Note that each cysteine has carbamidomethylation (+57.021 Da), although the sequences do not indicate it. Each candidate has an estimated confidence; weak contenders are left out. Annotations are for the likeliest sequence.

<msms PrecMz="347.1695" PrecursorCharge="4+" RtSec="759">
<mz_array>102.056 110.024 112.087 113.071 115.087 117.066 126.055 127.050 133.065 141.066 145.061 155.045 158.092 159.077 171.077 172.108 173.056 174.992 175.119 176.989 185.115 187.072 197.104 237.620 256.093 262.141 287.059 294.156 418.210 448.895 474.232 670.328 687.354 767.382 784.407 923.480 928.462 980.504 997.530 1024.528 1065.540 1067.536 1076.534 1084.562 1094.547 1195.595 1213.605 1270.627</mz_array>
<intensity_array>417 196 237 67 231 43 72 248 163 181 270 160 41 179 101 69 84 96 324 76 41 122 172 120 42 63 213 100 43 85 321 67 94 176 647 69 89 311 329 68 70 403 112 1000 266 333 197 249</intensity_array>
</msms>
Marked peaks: 102.056 is imm(E); 112.087 is imm(R-NH3); 145.061 is a2; 155.045 is b2-H2O; 158.092 is y1-NH3; 159.077 is internal GE-CO; 171.077 is internal P[+15.9949]G; 173.056 is b2; 175.119 is y1; 187.072 is internal GE; 237.620 is y4(2+); 262.141 is y7(3+); 474.232 is y4; 670.328 is y6-NH3; 687.354 is y6; 767.382 is y7-NH3; 784.407 is y7; 923.480 is y8-NH3; 980.504 is y9-NH3; 997.530 is y9; 1067.536 is y10-NH3; 1084.562 is y10; 1195.595 is y11-H2O; 1213.605 is y11; 1270.627 is y12
Proposed sequence: DGESGRPGRP[+15.9949]GER
Posterior probability: 70%
Runners-up: nothing close
Neutral mass: 1384.649 Da

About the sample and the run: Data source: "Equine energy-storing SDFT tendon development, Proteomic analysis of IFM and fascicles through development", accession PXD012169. Source species: Equus caballus. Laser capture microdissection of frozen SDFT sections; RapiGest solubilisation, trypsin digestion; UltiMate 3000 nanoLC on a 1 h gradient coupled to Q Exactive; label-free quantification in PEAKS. The digest was prepared with trypsin. Which instrument? Q Exactive.